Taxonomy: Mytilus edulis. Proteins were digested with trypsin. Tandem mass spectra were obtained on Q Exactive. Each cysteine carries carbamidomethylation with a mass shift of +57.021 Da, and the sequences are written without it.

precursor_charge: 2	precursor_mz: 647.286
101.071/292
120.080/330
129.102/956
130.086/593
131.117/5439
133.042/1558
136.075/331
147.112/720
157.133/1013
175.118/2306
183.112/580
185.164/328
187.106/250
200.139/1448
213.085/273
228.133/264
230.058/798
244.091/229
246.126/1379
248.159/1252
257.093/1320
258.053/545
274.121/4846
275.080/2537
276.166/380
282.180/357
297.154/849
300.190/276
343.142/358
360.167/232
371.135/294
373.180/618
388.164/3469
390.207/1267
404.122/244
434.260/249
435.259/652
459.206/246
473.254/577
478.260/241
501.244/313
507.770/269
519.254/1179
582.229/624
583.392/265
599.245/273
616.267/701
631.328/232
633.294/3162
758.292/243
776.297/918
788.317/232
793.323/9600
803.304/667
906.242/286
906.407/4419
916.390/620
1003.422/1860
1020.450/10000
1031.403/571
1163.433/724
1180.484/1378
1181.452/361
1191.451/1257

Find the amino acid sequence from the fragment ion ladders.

With a charge of 2+, the precursor at m/z 647.286 amounts to 1292.557 Da as a neutral molecule.

For the y series, read from the C-terminus and start from water plus a proton (19.018):
y1 175.118: +156.100 = R
y2 276.166: +101.048 = T
y3 390.207: +114.041 = N
y4 519.254: +129.047 = E
y5 633.294: +114.040 = N
y6 793.323: +160.029 = C(+57.02)
y7 906.407: +113.084 = L/I
y8 1020.450: +114.043 = N
y9 1180.484: +160.034 = C(+57.02)
Whole peptide (MH+) minus the last y ion: 113.08 = L/I

Reading from the N-terminal end, the b series starts at a proton (1.007):
b2 274.121: +273.114 = a gap (could be C(+57.02) + L/I, or S + W, in either order)
b3 388.164: +114.043 = N
b4 501.244: +113.080 = L/I

Peptide match LCNICNENTR; calc. mass 1292.560 Da. Caveat: nothing in these steps tells L from I.

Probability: 0.99
Marked peaks: immonium C(cam) 133.042, y1 175.118, int NI-CO 200.139, int NI 228.133, int NE 244.091, a2 246.126, b2 274.121, int CN 275.080, y2 276.166, a3 360.167, b3-NH3 371.135, y3-NH3 373.180, b3 388.164, y3 390.207, int CNE 404.122, a4 473.254, b4 501.244, y4 519.254, y9-NH3²⁺ 582.229, y5-NH3 616.267, y5 633.294, b6-NH3 758.292, y6-NH3 776.297, y6 793.323, y7 906.407, y8-NH3 1003.422, y8 1020.450, y9 1180.484